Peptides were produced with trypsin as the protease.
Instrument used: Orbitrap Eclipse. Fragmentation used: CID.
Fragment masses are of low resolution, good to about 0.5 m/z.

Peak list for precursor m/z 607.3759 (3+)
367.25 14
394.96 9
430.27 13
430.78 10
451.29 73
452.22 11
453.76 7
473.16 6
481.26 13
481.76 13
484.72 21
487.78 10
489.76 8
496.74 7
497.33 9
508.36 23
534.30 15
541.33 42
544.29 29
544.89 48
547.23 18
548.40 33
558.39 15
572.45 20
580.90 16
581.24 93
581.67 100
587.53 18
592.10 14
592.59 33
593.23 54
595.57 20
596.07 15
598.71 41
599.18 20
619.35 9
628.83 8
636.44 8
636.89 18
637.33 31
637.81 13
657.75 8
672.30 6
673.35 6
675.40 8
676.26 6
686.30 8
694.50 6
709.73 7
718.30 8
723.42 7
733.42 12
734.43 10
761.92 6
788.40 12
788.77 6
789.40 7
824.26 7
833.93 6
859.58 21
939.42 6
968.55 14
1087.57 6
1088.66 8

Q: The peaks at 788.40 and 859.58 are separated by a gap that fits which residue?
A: The interval measures 71.18 and matches alanine (A), residue mass 71.04.

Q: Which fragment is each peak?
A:
367.25 → y4^2
430.27 → b6^2
451.29 → y1
452.22 → y1+i
481.26 → y6^2
487.78 → b7^2
534.30 → a3
544.29 → b8^2 or b3-18
548.40 → y2
637.33 → b10^2
675.40 → b4
733.42 → y4
788.40 → b5
859.58 → b6
1087.57 → b8

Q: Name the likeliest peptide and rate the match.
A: [TMTpro]-SLGILADLQGPK[TMTpro] 99%

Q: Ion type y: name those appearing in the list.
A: y1, y2, y4 and y6.

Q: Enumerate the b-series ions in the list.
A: b4, b5, b6, b7, b8 and b10.

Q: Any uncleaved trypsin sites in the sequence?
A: The peptide contains none.